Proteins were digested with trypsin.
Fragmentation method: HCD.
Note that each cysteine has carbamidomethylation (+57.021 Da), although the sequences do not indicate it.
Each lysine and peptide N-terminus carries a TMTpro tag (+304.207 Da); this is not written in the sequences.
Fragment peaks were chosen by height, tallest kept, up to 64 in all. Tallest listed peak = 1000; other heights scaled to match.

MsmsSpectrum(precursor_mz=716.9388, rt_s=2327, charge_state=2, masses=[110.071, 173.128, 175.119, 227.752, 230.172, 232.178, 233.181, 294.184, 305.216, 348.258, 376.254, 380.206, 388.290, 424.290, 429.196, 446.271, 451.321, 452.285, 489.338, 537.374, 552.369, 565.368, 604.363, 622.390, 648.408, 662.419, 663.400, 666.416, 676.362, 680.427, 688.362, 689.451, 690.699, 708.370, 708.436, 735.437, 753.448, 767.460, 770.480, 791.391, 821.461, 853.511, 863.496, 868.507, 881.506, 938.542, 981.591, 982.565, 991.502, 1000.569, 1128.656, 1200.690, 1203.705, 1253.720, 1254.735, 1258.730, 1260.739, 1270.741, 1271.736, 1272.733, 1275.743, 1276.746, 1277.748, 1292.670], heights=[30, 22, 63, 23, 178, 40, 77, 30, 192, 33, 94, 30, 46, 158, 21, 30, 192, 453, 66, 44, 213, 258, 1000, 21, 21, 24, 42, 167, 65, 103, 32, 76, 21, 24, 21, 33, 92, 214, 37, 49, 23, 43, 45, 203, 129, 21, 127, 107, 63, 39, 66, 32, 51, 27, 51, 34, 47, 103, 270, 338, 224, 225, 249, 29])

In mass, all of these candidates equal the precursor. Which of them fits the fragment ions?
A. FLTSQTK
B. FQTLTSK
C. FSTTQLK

Candidate A, FLTSQTK. Ion matches (b and y): 11 for A, 4 for B and 4 for C.

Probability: 99%
Peak assignments:
y1: 451.321
y2: 552.369
y3: 680.427
y4: 767.460
y5: 868.507
y6: 981.591
b1: 452.285
b2: 565.368
b3: 666.416
b4: 753.448
b5: 881.506
y3-H2O: 662.419
y3-NH3: 663.400
b3-H2O: 648.408
b4-H2O: 735.437
b5-H2O: 863.496
a1: 424.290
a2: 537.374
a5: 853.511
tag ion: 305.216